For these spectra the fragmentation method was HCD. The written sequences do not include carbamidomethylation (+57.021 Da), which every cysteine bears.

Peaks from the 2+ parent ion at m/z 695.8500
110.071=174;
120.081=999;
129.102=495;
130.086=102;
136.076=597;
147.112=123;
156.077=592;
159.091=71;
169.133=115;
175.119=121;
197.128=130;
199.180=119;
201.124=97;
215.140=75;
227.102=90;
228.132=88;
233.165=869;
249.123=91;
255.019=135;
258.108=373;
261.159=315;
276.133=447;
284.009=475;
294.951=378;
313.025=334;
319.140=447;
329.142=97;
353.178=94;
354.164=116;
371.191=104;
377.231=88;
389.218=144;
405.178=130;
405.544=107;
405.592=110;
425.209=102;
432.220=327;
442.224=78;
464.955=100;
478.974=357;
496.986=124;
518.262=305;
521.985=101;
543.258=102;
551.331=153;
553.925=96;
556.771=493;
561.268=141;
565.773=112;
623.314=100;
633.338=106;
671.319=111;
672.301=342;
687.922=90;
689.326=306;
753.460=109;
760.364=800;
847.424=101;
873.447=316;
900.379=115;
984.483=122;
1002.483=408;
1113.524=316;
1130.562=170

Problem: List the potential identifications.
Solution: IFQEIAQELYH, secure

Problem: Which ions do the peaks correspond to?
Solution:
110.071: immonium H
120.081: immonium F
136.076: immonium Y
156.077: y1
233.165: a2
258.108: internal QE
261.159: b2
276.133: internal FQ
319.140: y2
371.191: internal QEI
389.218: b3
405.178: internal FQE
432.220: y3
518.262: b4
543.258: y4-H2O
556.771: y9-H2O 2+
561.268: y4
565.773: y9 2+
671.319: y5-H2O
672.301: y5-NH3
689.326: y5
760.364: y6
873.447: y7
984.483: y8-H2O
1002.483: y8
1113.524: y9-NH3

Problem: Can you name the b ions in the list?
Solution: b2, b3 and b4.

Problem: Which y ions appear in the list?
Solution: y1, y2, y3, y4, y5, y6, y7, y8 and y9.

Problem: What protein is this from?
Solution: Immunoglobulin superfamily member 6 (IGSF6, O95976), residues 202 to 212.

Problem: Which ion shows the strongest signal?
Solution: The peak at m/z 120.081 is assigned to immonium F, which represents the immonium ion of phenylalanine.